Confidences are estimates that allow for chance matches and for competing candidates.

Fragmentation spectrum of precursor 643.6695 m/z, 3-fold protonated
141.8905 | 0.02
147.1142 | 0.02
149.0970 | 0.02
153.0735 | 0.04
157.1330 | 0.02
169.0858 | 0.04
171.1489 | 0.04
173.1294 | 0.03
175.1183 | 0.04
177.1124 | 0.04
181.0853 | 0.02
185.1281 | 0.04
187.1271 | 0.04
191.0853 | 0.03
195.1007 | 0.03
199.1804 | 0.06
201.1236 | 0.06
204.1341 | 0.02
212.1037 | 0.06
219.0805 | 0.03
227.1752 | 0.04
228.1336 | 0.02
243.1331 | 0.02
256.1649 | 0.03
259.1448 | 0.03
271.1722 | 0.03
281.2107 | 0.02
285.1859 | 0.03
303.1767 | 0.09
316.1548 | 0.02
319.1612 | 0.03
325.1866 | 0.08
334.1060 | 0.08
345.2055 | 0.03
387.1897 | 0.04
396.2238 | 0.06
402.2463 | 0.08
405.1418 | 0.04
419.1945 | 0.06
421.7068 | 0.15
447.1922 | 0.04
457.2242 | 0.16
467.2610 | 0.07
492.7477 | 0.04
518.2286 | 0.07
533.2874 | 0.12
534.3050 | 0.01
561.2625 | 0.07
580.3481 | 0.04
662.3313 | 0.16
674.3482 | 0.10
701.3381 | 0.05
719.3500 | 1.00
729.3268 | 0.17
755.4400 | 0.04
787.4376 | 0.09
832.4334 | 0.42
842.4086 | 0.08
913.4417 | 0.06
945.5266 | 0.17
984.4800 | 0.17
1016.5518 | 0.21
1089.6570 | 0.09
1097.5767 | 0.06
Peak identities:
175.1183  y1
303.1767  y3
402.2463  y4
533.2874  y5
662.3313  y6
719.3500  y7
832.4334  y8
945.5266  y9
1016.5518  y10
219.0805  b2
334.1060  b3
447.1922  b4
518.2286  b5
729.3268  b7
842.4086  b8
913.4417  b9
984.4800  b10
1097.5767  b11
701.3381  y7-H2O
191.0853  a2
419.1945  a4
157.1330  int IA-CO
185.1281  int IA
199.1804  int LI-CO
212.1037  int PN
227.1752  int LI
228.1336  int NL
256.1649  int LAA
325.1866  int PNL
387.1897  int SDIA
396.2238  int IAPN
467.2610  int PNLAA
580.3481  int PNLAAL
Proposed peptides:
* MSDIAPNLAALIGEMVGAR [confident]
Calculated monoisotopic mass: 1927.9860 Da; Matched intensity: 73%; Bonds covered: 15 of 18; Precursor neutral mass: 1927.987 Da

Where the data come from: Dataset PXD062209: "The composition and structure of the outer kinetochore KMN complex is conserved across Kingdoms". Sample: Arabidopsis thaliana. Affinity purification coupled to mass spectrometry in Arabidopsis cell suspension cultures was used to define the composition of the outer kinetochore KMN complex in plants. DSN1, CSM1 (N- and C-terminal GSrhino fusions) and KNL1 (N-terminal fusion) served as baits, each purified in triplicate. Interactors were filtered against a large control AP-MS dataset of non-related baits. Conditions of this sample: material: cell suspension culture; extract: GSrhino affinity purification, on-bead digest. Digest: trypsin. The measurements were made on Q Exactive.